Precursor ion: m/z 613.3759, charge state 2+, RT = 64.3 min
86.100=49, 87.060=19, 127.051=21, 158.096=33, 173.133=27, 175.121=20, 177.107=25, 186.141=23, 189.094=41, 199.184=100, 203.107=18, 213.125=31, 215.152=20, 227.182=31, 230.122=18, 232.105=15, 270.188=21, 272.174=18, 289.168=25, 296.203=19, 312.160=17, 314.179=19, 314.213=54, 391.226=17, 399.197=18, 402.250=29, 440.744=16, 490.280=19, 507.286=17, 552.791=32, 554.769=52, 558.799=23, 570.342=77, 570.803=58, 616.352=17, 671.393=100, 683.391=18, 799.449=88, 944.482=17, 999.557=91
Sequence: ILSLQTGPQIR (0.99)
Monoisotopic mass: 1224.7190 Da; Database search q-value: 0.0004
Ions assigned: 175.121 (y1) | 570.342 (y5) | 671.393 (y6) | 799.449 (y7) | 999.557 (y9) | 227.182 (b2) | 314.213 (b3) | 158.096 (y1-NH3) | 391.226 (y7-H2O++) | 296.203 (b3-H2O) | 86.100 (a1) | 199.184 (a2)

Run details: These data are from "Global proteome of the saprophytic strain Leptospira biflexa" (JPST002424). The study catalogues the global proteome of the saprophytic spirochete Leptospira biflexa serovar Patoc strain Patoc 1 (Paris). It compares the proteome with that of pathogenic Leptospira interrogans by orthology analysis. The runs are gel sections of SDS-PAGE lanes of L. biflexa protein samples. Digestion protease: trypsin. Acquisition was done on Q Exactive.